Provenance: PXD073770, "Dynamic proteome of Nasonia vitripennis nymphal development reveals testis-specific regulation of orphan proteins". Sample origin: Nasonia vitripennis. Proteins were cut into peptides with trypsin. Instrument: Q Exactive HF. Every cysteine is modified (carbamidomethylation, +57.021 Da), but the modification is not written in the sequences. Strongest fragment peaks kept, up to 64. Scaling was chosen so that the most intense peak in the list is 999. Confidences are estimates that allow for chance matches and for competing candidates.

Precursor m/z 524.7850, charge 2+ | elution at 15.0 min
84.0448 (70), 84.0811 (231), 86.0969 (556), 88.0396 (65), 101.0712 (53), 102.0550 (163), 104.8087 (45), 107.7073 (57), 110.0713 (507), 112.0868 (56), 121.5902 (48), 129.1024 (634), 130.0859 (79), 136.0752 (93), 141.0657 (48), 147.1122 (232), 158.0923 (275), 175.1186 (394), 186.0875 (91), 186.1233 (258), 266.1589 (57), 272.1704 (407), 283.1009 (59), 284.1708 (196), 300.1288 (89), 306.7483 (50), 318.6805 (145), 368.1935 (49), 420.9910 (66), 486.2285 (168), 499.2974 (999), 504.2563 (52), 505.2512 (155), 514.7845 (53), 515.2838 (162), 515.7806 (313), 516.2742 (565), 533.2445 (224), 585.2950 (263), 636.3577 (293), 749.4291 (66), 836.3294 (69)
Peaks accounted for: 175.12 (y1 +R) | 499.30 (y4 +PLN) | 636.36 (y5 +H) | 318.68 (y5^2) | 749.43 (y6 +I) | 186.09 (b2 +QG) | 300.13 (b3 +N) | 283.10 (b3-NH3) | 533.24 (b5-NH3) | 101.07 (a1) | 158.09 (a2) | 515.78 (p-H2O^2) | 516.27 (p-NH3^2) | 84.04 (Imm-Q-NH3) | 86.10 (Imm-L/I) | 110.07 (Imm-H) | 112.09 (Imm-R-NH3)
Likeliest peptide: QGNIHPLNR - 98%
Theoretical neutral mass: 1047.5574 Da
Mass error: -1.8 ppm
Explained intensity: 56%
Backbone bonds with an ion: 5 of 8
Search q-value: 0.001